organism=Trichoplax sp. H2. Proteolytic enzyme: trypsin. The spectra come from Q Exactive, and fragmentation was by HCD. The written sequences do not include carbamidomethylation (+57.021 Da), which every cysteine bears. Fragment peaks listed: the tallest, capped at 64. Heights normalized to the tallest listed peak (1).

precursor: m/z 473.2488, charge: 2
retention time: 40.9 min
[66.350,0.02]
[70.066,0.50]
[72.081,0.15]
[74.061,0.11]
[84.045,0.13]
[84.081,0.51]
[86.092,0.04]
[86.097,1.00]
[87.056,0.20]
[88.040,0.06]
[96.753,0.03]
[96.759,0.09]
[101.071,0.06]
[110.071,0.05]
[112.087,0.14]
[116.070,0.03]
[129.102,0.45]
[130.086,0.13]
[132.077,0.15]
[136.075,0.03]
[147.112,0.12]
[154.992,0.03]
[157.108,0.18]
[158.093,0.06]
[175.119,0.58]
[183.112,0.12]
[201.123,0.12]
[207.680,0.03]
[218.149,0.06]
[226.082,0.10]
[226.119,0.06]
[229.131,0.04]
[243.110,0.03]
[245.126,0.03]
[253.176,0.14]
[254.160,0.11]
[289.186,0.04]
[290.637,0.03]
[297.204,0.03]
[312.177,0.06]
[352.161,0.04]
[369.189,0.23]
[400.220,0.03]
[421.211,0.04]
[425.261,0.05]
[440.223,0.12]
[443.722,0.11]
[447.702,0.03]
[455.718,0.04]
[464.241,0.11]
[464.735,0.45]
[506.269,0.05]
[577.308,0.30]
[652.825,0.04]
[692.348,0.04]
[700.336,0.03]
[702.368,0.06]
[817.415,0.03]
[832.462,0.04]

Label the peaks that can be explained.
y1: 175.119
y4: 506.269
y5: 577.308
b2: 254.160
b3: 369.189
b4: 440.223
b6: 700.336
y1-H2O: 157.108
y1-NH3: 158.093
y2-NH3: 229.131
y4-NH3^2+: 245.126
b3-NH3: 352.161
precursor-H2O^2+: 464.241
precursor-NH3^2+: 464.735
immonium P: 70.066
immonium D: 88.040
immonium R-NH3: 112.087
immonium Y: 136.075

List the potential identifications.
#1 RPDAPYAR, very high

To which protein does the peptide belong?
Aldehyde dehydrogenase domain-containing protein (TRIADDRAFT_23891, B3RW19, Trichoplax adhaerens), residues 582 to 589.

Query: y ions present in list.
y1, y4 and y5.

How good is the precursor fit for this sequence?
The error is +0.2 ppm, given a calculated m/z of 473.2487.